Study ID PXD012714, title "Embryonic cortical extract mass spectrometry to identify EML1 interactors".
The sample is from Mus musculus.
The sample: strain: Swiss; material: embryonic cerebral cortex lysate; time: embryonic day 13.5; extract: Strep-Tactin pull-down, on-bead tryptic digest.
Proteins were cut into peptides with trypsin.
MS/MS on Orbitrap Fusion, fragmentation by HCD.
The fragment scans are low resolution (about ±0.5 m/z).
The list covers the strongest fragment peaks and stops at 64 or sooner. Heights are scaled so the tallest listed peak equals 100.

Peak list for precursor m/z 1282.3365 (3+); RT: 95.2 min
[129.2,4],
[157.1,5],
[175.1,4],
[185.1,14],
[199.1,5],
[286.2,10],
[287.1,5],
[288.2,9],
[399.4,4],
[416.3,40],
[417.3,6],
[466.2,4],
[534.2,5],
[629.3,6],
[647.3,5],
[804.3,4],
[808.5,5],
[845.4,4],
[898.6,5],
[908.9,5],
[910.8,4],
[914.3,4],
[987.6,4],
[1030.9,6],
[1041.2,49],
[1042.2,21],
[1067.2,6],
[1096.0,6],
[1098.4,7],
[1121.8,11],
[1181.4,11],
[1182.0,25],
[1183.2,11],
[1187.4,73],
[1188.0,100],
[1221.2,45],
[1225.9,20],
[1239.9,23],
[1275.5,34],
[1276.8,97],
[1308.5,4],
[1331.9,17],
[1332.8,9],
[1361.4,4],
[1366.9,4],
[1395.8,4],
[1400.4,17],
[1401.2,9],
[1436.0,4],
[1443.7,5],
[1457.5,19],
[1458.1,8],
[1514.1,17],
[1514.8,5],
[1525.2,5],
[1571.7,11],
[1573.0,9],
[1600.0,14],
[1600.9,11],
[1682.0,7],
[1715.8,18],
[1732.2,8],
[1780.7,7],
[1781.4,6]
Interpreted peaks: y(3) at 416.3 | y(16) 2+ at 908.9 | y(19) 2+ at 1030.9 | y(20) 2+ at 1096.0 | y(22) 2+ at 1182.0 | y(23) 2+ at 1225.9 | y(24) 2+ at 1275.5 | y(25) 2+ at 1331.9 | y(26) 2+ at 1400.4 | y(27) 2+ at 1457.5 | y(28) 2+ at 1514.1 | y(29) 2+ at 1571.7 | y(30) 2+ at 1600.0 | y(30) 3+ at 1067.2 | y(32) 2+ at 1732.2 | y(33) 2+ at 1780.7 | y(33) 3+ at 1187.4 | y(34) 3+ at 1221.2 | b(2) at 185.1 | b(3) at 286.2 | b(6) at 647.3 | b(13) at 1395.8 | y(1)-H2O at 129.2 | y(3)-NH3 at 399.4 | b(5)-H2O at 466.2 | b(6)-H2O at 629.3 | b(9)-H2O at 914.3 | a(2) at 157.1 | y(15) or b(33) 2+ at 1715.8 | y(3) isotope at 417.3
Ranking:
* LATPTYGDLNHLVSATMSGVTTSLRFPGQLNADLRK: 90%
Modified residues: none
Theoretical neutral mass: 3843.9942 Da
Mass error: -1.7 ppm
Cleavages seen: 16 of 35
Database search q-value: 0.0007
Protein match: Tubulin beta-3 chain (Tubb3, Q9ERD7)
Residues: 217-252
Organism: Mus musculus
Residues the ladder does not order: L1-A2, T5-Y6, A15-T16, S18-V20, T21-D33, L34-K36